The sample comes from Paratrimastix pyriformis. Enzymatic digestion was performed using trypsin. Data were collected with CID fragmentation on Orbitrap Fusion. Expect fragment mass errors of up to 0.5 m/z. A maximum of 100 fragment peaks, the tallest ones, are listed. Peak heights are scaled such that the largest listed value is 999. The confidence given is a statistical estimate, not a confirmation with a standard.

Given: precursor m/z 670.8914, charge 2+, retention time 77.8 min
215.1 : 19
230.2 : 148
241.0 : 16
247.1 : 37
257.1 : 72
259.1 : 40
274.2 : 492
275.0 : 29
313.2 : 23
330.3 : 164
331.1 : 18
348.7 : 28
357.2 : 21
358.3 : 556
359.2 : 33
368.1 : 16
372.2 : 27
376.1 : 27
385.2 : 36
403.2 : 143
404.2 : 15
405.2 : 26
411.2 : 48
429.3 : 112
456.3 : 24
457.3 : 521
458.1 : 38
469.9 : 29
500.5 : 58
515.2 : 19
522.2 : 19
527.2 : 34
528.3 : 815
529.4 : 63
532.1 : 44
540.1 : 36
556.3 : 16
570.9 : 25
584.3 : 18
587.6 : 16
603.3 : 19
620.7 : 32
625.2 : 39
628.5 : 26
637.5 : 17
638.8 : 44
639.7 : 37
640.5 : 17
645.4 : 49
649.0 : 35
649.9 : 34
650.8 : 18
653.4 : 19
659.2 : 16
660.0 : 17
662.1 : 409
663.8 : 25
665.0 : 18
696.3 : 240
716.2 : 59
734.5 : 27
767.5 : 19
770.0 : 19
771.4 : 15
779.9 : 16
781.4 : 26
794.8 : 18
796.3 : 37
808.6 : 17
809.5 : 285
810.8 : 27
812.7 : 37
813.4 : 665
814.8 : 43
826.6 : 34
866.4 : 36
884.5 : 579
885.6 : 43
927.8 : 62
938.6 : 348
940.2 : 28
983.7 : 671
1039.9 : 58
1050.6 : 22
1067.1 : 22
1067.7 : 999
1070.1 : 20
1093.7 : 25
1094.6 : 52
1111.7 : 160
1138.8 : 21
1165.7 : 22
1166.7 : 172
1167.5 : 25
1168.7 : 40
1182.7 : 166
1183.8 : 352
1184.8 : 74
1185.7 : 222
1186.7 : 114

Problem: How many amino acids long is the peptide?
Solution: Residues: 10.

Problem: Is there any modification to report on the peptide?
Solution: Yes, modified as follows: a TMT 6/10/11-plex tag on the N-terminus.

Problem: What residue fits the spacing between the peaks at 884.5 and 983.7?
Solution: Gap of 99.2 observed, consistent with residue mass 99.1 for valine (V).

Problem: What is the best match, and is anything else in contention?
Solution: (tmt)-QVAPALEEVR, confident

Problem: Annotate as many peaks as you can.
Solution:
- y2, 274.2
- a1, 330.3
- b1, 358.3
- b1 M+1, 359.2
- y3-H2O, 385.2
- y3, 403.2
- y3 M+1, 404.2
- a2, 429.3
- b2, 457.3
- b2 M+1, 458.1
- b3, 528.3
- b3 M+1, 529.4
- y5, 645.4
- prec-H2O(2+), 662.1
- b5, 696.3
- b6, 809.5
- y7, 813.4
- y8-H2O, 866.4
- y8, 884.5
- y8 M+1, 885.6
- b7, 938.6
- y9, 983.7
- b8-NH3, 1050.6
- b8, 1067.7
- b9, 1166.7
- b9 M+1, 1167.5

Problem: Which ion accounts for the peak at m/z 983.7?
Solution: m/z: 983.7 | Ion: y9 | Description: the last 9 residues (VAPALEEVR), charge 1+

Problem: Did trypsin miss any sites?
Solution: It has none.

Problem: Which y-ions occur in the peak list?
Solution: y2, y3, y5, y7, y8 and y9.

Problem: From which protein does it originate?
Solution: Adenylate kinase 8 (PAPYR_3193, A0ABQ8UR64), residues 420 to 429.